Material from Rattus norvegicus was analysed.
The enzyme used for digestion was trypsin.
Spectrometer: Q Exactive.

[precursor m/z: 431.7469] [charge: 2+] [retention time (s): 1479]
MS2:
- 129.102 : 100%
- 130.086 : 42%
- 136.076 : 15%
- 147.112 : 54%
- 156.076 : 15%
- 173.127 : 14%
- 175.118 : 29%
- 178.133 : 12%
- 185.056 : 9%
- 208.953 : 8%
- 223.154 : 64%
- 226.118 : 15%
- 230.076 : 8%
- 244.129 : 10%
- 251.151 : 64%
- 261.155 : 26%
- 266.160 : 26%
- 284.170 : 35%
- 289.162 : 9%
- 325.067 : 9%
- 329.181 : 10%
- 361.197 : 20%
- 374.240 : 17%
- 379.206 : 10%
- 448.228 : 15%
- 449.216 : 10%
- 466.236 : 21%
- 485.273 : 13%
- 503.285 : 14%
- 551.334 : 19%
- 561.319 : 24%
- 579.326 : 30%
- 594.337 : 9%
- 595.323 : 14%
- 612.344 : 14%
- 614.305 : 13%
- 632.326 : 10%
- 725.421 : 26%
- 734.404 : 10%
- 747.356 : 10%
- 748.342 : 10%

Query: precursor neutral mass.
The neutral mass is 861.479 Da, from (m/z − 1.00728) × 2.

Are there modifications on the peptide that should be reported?
Negative.

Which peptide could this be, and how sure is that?
HLQSLHK (0.99)

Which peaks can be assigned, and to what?
129.10 -> y1-H2O, 130.09 -> y1-NH3, 147.11 -> y1, 223.15 -> a2, 251.15 -> b2, 266.16 -> y2-H2O, 284.17 -> y2, 329.18 -> int(LQS), 361.20 -> b3-H2O, 379.21 -> b3, 448.23 -> b4-H2O, 449.22 -> b4-NH3, 466.24 -> b4, 561.32 -> b5-H2O, 579.33 -> b5, 594.34 -> y5-H2O, 595.32 -> y5-NH3, 612.34 -> y5, 725.42 -> y6